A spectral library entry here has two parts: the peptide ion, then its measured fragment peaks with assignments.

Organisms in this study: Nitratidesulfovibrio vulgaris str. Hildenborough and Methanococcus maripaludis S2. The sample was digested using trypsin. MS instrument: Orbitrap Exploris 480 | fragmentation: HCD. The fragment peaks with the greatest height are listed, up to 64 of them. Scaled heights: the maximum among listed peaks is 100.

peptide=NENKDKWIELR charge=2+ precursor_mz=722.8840
[128.11, 9.9]
[129.10, 51.9]
[130.09, 6.8]
[136.08, 11.4]
[147.11, 12.9]
[173.13, 28.6]
[175.12, 17.3] = y1
[201.12, 25.5]
[204.13, 7.4]
[216.10, 11.2] = a2
[226.12, 7.1]
[229.12, 7.6]
[240.13, 12.8]
[244.09, 17.1] = b2
[250.12, 14.2]
[274.19, 11.2]
[276.17, 11.8]
[288.20, 38.2] = y2
[305.18, 7.2]
[342.20, 14.8]
[376.22, 9.4]
[381.21, 7.1]
[417.25, 12.6] = y3
[481.18, 8.9]
[491.25, 10.0]
[530.33, 15.9] = y4
[584.23, 6.4]
[592.83, 8.4] = y9-17^2+
[601.35, 41.1]
[601.84, 13.4]
[654.31, 15.0]
[655.31, 18.0]
[656.86, 7.9] = y10-18^2+
[663.82, 8.7]
[665.86, 10.8] = y10^2+
[670.86, 10.2]
[671.35, 6.7]
[692.41, 6.5]
[704.36, 9.8]
[705.37, 15.2]
[705.86, 16.9]
[713.37, 6.7]
[713.88, 20.8] = p-18^2+
[714.37, 100.0] = p-17^2+
[716.41, 37.1] = y5
[767.40, 10.1]
[768.40, 16.0]
[844.51, 37.6] = y6
[896.44, 7.7]
[897.44, 16.3]
[943.41, 9.2]
[959.53, 53.1] = y7
[997.48, 7.2]
[998.49, 17.6]
[1084.52, 8.9]
[1085.52, 26.4]
[1087.63, 16.1] = y8
[1157.56, 11.3] = b9
[1166.53, 10.0]
[1186.56, 7.5]
[1201.67, 17.4] = y9
[1242.60, 8.6]
[1243.59, 36.7]
[1344.64, 8.8]
Conf.: 99%

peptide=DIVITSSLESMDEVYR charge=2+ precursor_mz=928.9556
[110.07, 15.7]
[120.08, 37.3]
[129.10, 66.0]
[130.09, 10.2]
[136.08, 21.4] = Y immonium
[147.11, 13.5]
[171.11, 17.1]
[175.12, 17.9] = y1
[185.17, 17.0] = internal-IV-28
[201.12, 45.4] = a2
[213.16, 11.8] = internal-IV
[215.14, 16.3] = internal-IT
[226.12, 9.9]
[227.10, 10.0]
[229.12, 79.6] = b2
[272.17, 11.3]
[318.18, 10.3]
[328.19, 100.0] = b3
[334.14, 10.6]
[338.18, 14.2] = y2
[416.14, 10.6]
[441.27, 21.9] = b4
[516.23, 11.4]
[516.32, 10.3]
[542.32, 16.3] = b5
[556.31, 9.9]
[566.29, 18.5] = y4
[613.33, 11.4]
[634.37, 12.7]
[676.86, 34.2]
[681.32, 19.9] = y5
[684.36, 13.4]
[694.91, 19.6]
[720.90, 17.9]
[797.45, 11.2]
[811.41, 13.8]
[812.37, 15.9] = y6
[830.44, 28.9]
[859.48, 10.1]
[888.95, 35.8]
[896.46, 28.4]
[899.40, 55.6] = y7
[900.42, 13.1]
[910.48, 16.3]
[919.97, 13.5]
[926.47, 14.1]
[943.53, 19.2]
[972.56, 14.0]
[995.54, 10.6]
[1028.44, 54.9] = y8
[1032.23, 9.6]
[1065.50, 10.0]
[1108.62, 10.0]
[1141.52, 43.6] = y9
[1185.64, 10.9]
[1228.56, 48.8] = y10
[1288.72, 18.9]
[1289.70, 10.9]
[1315.59, 60.4] = y11
[1352.72, 21.1]
[1398.64, 9.7] = y12-18
[1416.64, 92.7] = y12
[1440.79, 15.4]
[1529.72, 35.7] = y13
Conf.: 99%

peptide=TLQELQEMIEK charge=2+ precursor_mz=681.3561
[101.07, 31.7] = Q immonium
[102.06, 2.9] = E immonium
[104.05, 5.1] = M immonium
[120.08, 6.8]
[129.10, 19.1] = y1-18
[130.09, 6.3] = y1-17
[136.08, 4.9]
[143.12, 4.1]
[147.11, 11.9] = y1
[185.17, 8.9]
[187.14, 100.0] = a2
[212.10, 3.3]
[213.16, 3.9]
[215.14, 25.6] = b2
[230.11, 4.8] = internal-QE-28
[240.10, 3.9] = internal-QE-18
[240.13, 3.0]
[241.08, 4.8]
[242.15, 7.7] = internal-LQ
[258.11, 16.0] = internal-QE
[258.15, 7.9] = y2-18
[276.16, 12.0] = y2
[325.19, 3.9] = b3-18
[343.20, 9.5] = b3
[354.17, 5.1]
[371.19, 11.5] = internal-LQE
[389.24, 12.0] = y3
[437.21, 3.2]
[472.24, 9.5] = b4
[482.23, 6.0]
[500.24, 3.4] = internal-ELQE
[502.23, 5.3] = internal-LQEM
[520.28, 14.7] = y4
[556.28, 3.9]
[565.28, 41.4] = y9-18^2+
[574.29, 4.5] = y9^2+
[611.27, 11.0]
[613.27, 3.1]
[631.28, 8.8]
[649.32, 24.2] = y5
[741.33, 3.0]
[742.31, 4.3]
[744.36, 4.5]
[759.36, 7.8]
[760.36, 14.6] = y6-17
[777.38, 28.7] = y6
[779.75, 3.2]
[796.95, 4.5]
[813.45, 5.4]
[836.80, 4.3]
[837.12, 7.9]
[837.44, 6.7]
[855.42, 4.8]
[890.47, 38.4] = y7
[968.53, 3.4]
[983.45, 3.2]
[1001.49, 6.9] = y8-18
[1003.55, 3.6]
[1004.05, 6.0]
[1019.51, 45.3] = y8
[1129.56, 6.8] = y9-18
[1130.55, 28.1] = y9-17
[1147.57, 41.8] = y9
[1169.65, 4.0]
Conf.: 99%

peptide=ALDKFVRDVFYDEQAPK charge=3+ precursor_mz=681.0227
[101.07, 11.4] = Q immonium
[120.08, 18.4] = F immonium
[129.10, 47.5] = y1-18
[130.07, 7.6]
[136.08, 13.0] = Y immonium
[147.11, 14.3] = y1
[157.13, 81.7] = a2
[175.12, 8.5]
[183.15, 16.1]
[185.13, 22.9] = b2
[226.12, 12.9]
[226.16, 17.3] = y2-18
[244.13, 18.5] = internal-DK
[244.17, 96.0] = y2
[283.14, 17.9]
[300.16, 10.4] = b3
[315.20, 18.0] = y3
[363.17, 7.7]
[378.21, 9.8]
[440.24, 7.8]
[473.26, 19.1] = b8^2+
[508.79, 8.6]
[520.74, 12.8]
[522.80, 8.4] = b9^2+
[529.26, 85.2]
[572.31, 19.1] = y5
[581.31, 11.3] = y14^3+
[582.33, 8.4]
[596.33, 9.8] = b10^2+
[619.64, 13.8] = y15^3+
[644.33, 29.3]
[656.34, 19.5]
[657.34, 20.6] = y16^3+
[674.35, 31.6]
[684.33, 7.5] = y11^2+
[687.33, 19.7] = y6
[729.39, 6.8]
[733.87, 18.5] = y12^2+
[735.38, 23.4] = b12^2+
[745.42, 25.8]
[773.42, 94.2]
[775.37, 28.5]
[776.36, 7.5]
[799.90, 15.7] = b13^2+
[807.40, 73.1] = y13^2+
[850.40, 27.2] = y7
[863.93, 14.4] = b14^2+
[871.46, 34.1] = y14^2+
[899.45, 10.5] = b15^2+
[903.43, 6.8]
[920.46, 6.7] = y15-17^2+
[928.97, 95.8] = y15^2+
[955.56, 34.2]
[960.45, 23.6]
[983.55, 58.5]
[985.53, 11.9]
[997.47, 17.1] = y8
[1040.47, 7.2]
[1044.58, 9.2] = b9
[1057.50, 100.0]
[1170.60, 12.3]
[1267.63, 14.7]
[1370.66, 7.2]
[1613.77, 11.2]
Conf.: 99%